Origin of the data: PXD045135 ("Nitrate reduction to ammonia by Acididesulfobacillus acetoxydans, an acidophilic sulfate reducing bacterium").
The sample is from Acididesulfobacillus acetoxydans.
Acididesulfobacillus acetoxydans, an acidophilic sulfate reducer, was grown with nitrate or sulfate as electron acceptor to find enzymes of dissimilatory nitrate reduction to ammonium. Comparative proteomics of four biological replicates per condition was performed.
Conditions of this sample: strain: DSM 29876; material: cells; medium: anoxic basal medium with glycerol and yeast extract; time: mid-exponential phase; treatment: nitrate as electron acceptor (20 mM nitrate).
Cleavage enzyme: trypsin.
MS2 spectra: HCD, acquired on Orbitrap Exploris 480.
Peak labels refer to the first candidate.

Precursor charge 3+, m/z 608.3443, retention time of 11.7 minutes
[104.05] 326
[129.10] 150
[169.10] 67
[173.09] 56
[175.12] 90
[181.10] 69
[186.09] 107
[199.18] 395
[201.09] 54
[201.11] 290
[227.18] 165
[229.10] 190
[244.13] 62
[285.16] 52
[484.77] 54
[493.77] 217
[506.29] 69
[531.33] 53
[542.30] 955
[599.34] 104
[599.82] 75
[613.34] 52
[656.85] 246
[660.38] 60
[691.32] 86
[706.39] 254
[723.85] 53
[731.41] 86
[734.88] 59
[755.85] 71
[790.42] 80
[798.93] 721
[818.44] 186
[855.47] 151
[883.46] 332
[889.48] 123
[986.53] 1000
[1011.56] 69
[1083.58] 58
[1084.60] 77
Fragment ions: 798.93 -> y15^2, 199.18 -> a2, 883.46 -> y8, 706.39 -> y13^2, 656.85 -> y12^2, 227.18 -> b2, 855.47 -> y16^2, 129.10 -> y1-H2O, 1011.56 -> y9, 506.29 -> y9^2, 613.34 -> y11^2, 285.16 -> internal-GQV
Potential peptides:
1) LLGQVSVDKPSSDRPPK - very high
PTMs: none
Chemical formula: C79H135N23O26
Calculated mass: 1821.9949 Da
Precursor error: +8.9 ppm
Matched intensity: 36%
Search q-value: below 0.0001
Precursor neutral mass: 1822.011 Da
Order not shown by the fragments: G3-Q4, V7-D8, P10-K17
Probable second peptide in the scan: MPPASAEGTVVR (2+, m/z 607.82): 175.12 -> y1, 229.10 -> b2, 531.33 -> y5, 660.38 -> y6, 731.41 -> y7, 818.44 -> y8, 889.48 -> y9, 986.53 -> y10, 1083.58 -> y11